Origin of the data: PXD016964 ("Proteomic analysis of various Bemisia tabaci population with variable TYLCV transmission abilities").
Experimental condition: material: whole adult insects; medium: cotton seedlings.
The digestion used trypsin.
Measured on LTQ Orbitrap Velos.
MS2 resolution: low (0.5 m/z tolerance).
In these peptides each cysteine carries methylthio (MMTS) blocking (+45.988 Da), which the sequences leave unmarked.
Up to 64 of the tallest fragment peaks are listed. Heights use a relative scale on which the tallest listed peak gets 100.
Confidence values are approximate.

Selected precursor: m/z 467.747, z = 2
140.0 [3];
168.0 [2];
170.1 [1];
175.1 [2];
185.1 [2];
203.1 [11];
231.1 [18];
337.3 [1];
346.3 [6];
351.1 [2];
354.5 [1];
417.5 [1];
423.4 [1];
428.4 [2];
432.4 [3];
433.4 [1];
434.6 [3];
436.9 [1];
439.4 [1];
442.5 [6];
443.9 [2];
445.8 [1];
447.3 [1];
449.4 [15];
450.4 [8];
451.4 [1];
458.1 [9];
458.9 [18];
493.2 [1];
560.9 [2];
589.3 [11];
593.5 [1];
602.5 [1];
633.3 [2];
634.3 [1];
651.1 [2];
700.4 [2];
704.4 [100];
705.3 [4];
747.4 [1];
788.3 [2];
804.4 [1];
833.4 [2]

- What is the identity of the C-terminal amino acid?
  That is lysine (K).

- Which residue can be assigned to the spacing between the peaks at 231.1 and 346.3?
  Subtraction gives 115.2, which matches the residue mass of aspartate (D) (115.0).

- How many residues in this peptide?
  Peptide length = 8 residues.

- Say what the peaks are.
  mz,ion
203.1,a(2)
231.1,b(2)
346.3,b(3)
442.5,y(4)
458.9,precursor-H2O 2+
589.3,y(5)
704.4,y(6)
705.3,y(6) isotope
788.3,b(7)
833.4,y(7)

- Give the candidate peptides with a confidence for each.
    TEDFPVVK, probability 99%

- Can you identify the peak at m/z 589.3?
  m/z: 589.3 | Ion: y(5) | Description: the last 5 residues (FPVVK), charge 1+

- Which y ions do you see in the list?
  y4, y5, y6 and y7.

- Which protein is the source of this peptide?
  Endoplasmic reticulum resident protein 29 (BEMITA_LOCUS688, A0A9P0A0Y6), residues 99 to 106.